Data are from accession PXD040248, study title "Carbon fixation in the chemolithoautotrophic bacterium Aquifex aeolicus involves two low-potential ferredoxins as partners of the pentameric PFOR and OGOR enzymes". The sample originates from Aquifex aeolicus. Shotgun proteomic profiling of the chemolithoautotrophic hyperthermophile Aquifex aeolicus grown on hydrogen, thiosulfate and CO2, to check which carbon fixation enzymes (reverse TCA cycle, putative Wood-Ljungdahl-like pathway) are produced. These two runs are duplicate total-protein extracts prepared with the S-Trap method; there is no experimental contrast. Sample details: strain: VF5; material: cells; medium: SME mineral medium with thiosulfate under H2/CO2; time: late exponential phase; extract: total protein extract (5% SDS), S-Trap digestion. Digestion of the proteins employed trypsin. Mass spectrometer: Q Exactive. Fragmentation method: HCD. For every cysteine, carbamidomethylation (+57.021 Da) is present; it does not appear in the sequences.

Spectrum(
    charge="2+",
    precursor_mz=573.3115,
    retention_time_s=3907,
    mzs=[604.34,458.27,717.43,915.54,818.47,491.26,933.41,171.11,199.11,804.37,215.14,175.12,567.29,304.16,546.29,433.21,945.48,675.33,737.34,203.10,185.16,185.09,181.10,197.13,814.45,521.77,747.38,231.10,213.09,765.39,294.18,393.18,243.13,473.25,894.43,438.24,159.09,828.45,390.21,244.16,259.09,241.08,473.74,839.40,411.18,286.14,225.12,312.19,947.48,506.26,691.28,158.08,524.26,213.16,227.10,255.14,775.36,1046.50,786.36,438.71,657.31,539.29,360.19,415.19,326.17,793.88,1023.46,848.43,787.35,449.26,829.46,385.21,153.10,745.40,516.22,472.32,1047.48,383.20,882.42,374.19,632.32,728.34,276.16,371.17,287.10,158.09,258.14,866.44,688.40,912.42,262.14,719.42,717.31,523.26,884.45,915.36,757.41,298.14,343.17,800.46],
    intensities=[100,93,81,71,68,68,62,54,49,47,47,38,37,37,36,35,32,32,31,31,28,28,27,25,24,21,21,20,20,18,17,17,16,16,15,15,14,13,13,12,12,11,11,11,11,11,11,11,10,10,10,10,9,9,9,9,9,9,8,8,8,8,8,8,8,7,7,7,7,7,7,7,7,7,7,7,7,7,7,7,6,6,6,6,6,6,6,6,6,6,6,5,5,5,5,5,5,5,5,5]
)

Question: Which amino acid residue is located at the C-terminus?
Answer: Arginine, i.e. R.

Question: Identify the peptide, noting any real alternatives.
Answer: ETPTLLTNTR
Posterior probability: 99%
Alternative assignments: n/a

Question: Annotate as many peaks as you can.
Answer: 175.12: y1 | 390.21: y3 | 491.26: y4 | 604.34: y5 | 717.43: y6 | 818.47: y7 | 458.27: y8^2 | 231.10: b2 | 158.09: y1-NH3 | 473.25: y4-H2O | 800.46: y7-H2O | 449.26: y8-H2O^2 | 213.09: b2-H2O | 411.18: b4-H2O | 203.10: a2 | 294.18: int PTL-H2O | 312.19: int PTL

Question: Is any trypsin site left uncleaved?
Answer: No site was missed.